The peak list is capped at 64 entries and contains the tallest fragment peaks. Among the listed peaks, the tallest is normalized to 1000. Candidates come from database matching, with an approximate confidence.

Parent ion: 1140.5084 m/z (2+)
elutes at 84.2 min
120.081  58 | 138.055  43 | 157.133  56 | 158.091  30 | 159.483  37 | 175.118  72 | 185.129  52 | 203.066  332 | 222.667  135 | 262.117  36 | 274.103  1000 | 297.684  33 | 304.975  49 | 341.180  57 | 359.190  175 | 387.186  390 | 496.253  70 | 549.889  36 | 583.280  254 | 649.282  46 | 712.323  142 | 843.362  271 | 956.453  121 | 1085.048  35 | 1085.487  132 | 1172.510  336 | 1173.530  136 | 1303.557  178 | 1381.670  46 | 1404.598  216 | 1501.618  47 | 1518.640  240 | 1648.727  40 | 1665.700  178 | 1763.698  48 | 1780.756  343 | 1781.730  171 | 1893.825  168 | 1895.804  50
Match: SDAILDFNTMSEIMESGYTR (confidence 99%)
Monoisotopic mass: 2279.0086 Da
Precursor mass error: -2.8 ppm
Bonds covered: 16 of 19
Protein: Metal transporter CNNM4 (Cnnm4, Q69ZF7)
Residues: 385-404
Peak annotations:
| m/z | ion |
|---|---|
| 274.103 | b3 |
| 387.186 | b4 |
| 1780.756 | y15 |
| 1172.510 | y10 |
| 203.066 | b2 |
| 843.362 | y7 |
| 583.280 | y5 |
| 1518.640 | y13 |
| 1404.598 | y12 |
| 1303.557 | y11 |
| 1665.700 | y14 |
| 359.190 | a4 |
| 1893.825 | y16 |
| 712.323 | y6 |
| 1085.487 | y9 |
| 956.453 | y8 |
| 175.118 | y1 |
| 496.253 | y4 |
| 120.081 | immonium F |
| 157.133 | internal AI-CO |
| 185.129 | internal AI |
| 1763.698 | y15-NH3 |
| 1501.618 | y13-NH3 |
| 262.117 | internal FN |
| 158.091 | y1-NH3 |

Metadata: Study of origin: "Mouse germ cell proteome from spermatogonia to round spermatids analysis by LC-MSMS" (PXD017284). The biological material was derived from Mus musculus. Recorded for this sample: material: male germ cells; fraction: fraction 2. The proteins had been digested by trypsin. Mass spectrometer Q Exactive HF, fragmentation HCD.